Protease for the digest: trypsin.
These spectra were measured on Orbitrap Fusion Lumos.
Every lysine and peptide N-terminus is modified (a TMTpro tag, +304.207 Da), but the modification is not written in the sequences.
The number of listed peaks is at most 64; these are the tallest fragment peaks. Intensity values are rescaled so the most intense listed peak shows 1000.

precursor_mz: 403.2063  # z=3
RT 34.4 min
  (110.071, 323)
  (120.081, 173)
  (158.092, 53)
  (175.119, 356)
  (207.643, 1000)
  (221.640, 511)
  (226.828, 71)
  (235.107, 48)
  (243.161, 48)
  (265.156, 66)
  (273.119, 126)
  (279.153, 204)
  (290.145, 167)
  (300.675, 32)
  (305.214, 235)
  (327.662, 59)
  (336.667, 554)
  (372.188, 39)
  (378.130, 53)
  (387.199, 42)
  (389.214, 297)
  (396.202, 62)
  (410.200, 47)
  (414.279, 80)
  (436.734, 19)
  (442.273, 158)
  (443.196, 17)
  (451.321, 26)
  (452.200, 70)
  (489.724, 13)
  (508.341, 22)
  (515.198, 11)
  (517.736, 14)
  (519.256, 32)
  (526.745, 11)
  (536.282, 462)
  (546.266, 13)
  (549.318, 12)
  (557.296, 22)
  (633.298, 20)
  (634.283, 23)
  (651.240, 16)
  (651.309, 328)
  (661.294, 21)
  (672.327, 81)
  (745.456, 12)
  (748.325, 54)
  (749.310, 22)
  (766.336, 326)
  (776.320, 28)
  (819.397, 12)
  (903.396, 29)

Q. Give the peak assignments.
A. 175.119 = y1+, 290.145 = y2+, 389.214 = y3+, 536.282 = y4+, 651.309 = y5+, 766.336 = y6+, 442.273 = b1+, 221.640 = b1++, 557.296 = b2+, 279.153 = b2++, 672.327 = b3+, 336.667 = b3++, 819.397 = b4+, 410.200 = b4++, 158.092 = y1-NH3+, 273.119 = y2-NH3+, 372.188 = y3-NH3+, 519.256 = y4-NH3+, 633.298 = y5-H2O+, 634.283 = y5-NH3+, 748.325 = y6-H2O+, 749.310 = y6-NH3+, 327.662 = b3-H2O++, 414.279 = a1+, 378.130 = internal DDF, 110.071 = immonium H, 120.081 = immonium F, 305.214 = whole tag

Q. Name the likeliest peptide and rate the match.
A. HDDFVDR
ID confidence: 99%

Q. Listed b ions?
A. b1, b2, b3 and b4.

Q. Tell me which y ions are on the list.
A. y1, y2, y3, y4, y5 and y6.

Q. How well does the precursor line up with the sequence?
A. Error in ppm: +1.4 (calculated m/z 403.2057).